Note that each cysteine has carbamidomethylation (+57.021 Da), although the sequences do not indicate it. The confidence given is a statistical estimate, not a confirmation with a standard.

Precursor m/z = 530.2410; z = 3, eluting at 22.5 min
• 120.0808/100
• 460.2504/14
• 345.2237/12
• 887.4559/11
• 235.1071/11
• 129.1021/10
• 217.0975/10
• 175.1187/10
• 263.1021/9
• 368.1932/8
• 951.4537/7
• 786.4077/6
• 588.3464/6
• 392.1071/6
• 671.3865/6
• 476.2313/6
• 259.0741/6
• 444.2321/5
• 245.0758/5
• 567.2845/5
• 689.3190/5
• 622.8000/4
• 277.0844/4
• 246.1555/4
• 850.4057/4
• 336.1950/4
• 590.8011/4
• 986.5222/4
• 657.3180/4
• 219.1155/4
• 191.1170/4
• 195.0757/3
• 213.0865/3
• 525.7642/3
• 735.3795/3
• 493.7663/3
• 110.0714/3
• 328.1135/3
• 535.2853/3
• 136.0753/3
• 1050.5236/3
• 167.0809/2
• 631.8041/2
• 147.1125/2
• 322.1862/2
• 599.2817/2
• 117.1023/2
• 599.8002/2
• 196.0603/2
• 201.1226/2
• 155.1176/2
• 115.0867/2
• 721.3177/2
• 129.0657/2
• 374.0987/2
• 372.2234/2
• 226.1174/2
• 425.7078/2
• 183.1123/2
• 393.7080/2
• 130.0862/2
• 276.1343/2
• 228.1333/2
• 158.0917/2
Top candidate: FDEM[Oxidation]VTDM[Oxidation]KDVAR 0.90
PTMs: oxidation on M4 and oxidation on M8
Molecular formula: C65H105N17O25S2
Error: +6.5 ppm
Matched intensity: 74%
Backbone bonds with an ion: 12 of 12
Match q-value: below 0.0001
Protein: 14-3-3 domain-containing protein (PTTT1_LOCUS22223, A0A8J9X2B9)
Location: 19-31
Taxon: Phaeodactylum tricornutum
Precursor neutral mass: 1587.701 Da
Fragment assignments: 175.1187 -> y1; 246.1555 -> y2; 345.2237 -> y3; 460.2504 -> y4; 588.3464 -> y5; 735.3795 -> y6; 368.1932 -> y6^2; 850.4057 -> y7; 425.7078 -> y7^2; 951.4537 -> y8; 476.2313 -> y8^2; 1050.5236 -> y9; 525.7642 -> y9^2; 599.2817 -> y10^2; 721.3177 -> y12^2; 263.1021 -> b2; 158.0917 -> y1-17; 671.3865 -> y6-64; 336.1950 -> y6-64^2; 786.4077 -> y7-64; 393.7080 -> y7-64^2; 887.4559 -> y8-64; 444.2321 -> y8-64^2; 986.5222 -> y9-64; 493.7663 -> y9-64^2; 567.2845 -> y10-64^2; 689.3190 -> y12-64^2; 235.1071 -> a2; 183.1123 -> VT-18 internal; 201.1226 -> VT internal; 245.0758 -> DE internal; 259.0741 -> EM[Oxidation]-18 internal; 277.0844 -> EM[Oxidation] internal; 120.0808 -> Imm-F

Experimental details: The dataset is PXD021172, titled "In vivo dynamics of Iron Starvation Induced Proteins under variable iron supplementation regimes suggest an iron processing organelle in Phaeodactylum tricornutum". Sample from Phaeodactylum tricornutum. Experimental condition: material: cells. Cleaved with trypsin. Mass spectrometer: Q Exactive Plus.